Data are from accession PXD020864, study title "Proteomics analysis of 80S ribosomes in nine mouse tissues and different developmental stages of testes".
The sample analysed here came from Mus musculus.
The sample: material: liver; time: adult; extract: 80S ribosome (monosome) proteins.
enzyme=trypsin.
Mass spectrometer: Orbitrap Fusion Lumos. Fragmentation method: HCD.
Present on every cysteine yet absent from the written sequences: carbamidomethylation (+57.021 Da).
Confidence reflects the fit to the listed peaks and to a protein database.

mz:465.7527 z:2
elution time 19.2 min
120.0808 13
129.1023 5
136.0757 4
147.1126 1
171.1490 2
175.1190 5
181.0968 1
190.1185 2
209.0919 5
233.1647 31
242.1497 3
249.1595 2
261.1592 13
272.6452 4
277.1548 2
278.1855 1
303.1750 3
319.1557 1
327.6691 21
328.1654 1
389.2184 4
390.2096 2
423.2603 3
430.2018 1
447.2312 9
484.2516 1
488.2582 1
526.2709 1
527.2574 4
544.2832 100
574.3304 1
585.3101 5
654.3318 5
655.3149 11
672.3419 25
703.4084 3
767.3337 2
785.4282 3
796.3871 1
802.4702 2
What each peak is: y1 +R 175.1190, y5 574.3304
Peptide matches:
#1 [+43.0058]-EALEAAKR [outside chance]